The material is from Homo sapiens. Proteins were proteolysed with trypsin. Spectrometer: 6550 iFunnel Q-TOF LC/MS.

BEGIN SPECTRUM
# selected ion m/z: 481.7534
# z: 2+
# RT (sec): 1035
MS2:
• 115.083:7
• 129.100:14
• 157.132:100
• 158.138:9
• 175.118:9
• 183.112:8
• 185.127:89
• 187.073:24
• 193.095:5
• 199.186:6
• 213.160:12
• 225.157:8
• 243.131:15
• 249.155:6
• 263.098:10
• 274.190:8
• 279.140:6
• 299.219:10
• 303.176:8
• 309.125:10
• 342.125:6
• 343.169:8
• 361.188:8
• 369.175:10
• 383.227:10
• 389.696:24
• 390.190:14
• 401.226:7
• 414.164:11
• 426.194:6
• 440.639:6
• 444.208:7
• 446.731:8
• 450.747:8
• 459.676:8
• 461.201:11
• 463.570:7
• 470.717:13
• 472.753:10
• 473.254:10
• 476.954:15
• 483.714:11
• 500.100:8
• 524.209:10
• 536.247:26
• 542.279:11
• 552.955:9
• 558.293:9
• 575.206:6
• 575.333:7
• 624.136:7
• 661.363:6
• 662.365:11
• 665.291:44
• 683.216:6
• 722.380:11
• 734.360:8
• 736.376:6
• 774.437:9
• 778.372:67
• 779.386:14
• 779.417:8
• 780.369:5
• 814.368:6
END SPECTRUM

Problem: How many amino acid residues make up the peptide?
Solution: It contains 8 residues.

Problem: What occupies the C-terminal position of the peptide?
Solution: Arginine [R].

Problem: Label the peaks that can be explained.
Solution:
175.118  y1
536.247  y4
665.291  y5
778.372  y6
185.127  b2
542.279  b5
157.132  a2
243.131  int. LE

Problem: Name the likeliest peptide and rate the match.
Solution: AILEDM(ox)VR - 99%
Likely co-fragmented peptide: ADLSGITGAR, charge 2, m/z 480.76; its peaks: y3 303.176, b5 444.208, y7 661.363, y8 774.437